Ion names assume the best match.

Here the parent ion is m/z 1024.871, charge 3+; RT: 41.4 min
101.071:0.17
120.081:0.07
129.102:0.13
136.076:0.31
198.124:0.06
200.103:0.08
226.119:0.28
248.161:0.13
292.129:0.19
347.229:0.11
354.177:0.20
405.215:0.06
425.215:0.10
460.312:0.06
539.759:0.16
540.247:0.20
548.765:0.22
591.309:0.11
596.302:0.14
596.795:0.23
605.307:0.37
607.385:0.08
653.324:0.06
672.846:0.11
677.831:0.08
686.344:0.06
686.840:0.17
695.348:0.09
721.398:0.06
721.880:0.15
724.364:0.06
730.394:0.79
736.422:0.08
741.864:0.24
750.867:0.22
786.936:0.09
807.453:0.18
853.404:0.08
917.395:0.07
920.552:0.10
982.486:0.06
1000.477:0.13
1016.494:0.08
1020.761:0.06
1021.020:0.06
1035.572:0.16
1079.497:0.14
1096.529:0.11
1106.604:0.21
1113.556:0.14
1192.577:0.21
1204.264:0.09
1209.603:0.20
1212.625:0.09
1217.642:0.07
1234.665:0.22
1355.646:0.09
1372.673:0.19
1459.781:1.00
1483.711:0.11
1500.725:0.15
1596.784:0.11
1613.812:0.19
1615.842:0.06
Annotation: {"a1": 101.071, "imm(F)": 120.081, "y1-H2O": 129.102, "imm(Y)": 136.076, "PQ-CO internal": 198.124, "b2": 200.103, "PQ internal": 226.119, "y2": 248.161, "YQ internal": 292.129, "y3": 347.229, "b4-H2O": 354.177, "LYQ internal": 405.215, "PQQA internal": 425.215, "y4": 460.312, "b10-H2O++": 539.759, "b10-NH3++": 540.247, "b10++": 548.765, "b11-H2O++": 596.302, "b11-NH3++": 596.795, "b11++": 605.307, "y5": 607.385, "PQQADL internal": 653.324, "b12-H2O++": 677.831, "b12++": 686.840, "b7": 721.398, "y13-NH3++": 721.880, "y13++": 730.394, "y6": 736.422, "b13-H2O++": 741.864, "b13++": 750.867, "y14++": 786.936, "y7": 807.453, "y8": 920.552, "b9": 982.486, "y9": 1035.572, "b10-NH3": 1079.497, "b10": 1096.529, "y10": 1106.604, "b11-NH3": 1192.577, "b11": 1209.603, "y11-NH3": 1217.642, "y11": 1234.665, "b12-NH3": 1355.646, "b12": 1372.673, "y13": 1459.781, "b13-NH3": 1483.711, "b13": 1500.725, "b14-NH3": 1596.784, "b14": 1613.812}
Hits:
- QAATLVHC[+71.0371]SNLYQIPQQADLAEFIVTK 70%

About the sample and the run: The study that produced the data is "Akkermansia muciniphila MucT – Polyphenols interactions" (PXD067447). The sample derives from Akkermansia muciniphila ATCC BAA-835. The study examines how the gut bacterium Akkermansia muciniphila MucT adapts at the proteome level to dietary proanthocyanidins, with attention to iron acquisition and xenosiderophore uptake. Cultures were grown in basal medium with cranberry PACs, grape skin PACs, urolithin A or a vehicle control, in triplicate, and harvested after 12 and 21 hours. Sample conditions: strain: MucT (ATCC BAA-835); material: cells; medium: basal medium; treatment: vehicle control; time: 12 h. Digestion of the proteins employed trypsin. Fragmentation was carried out by HCD, with Orbitrap Exploris 480 as the instrument.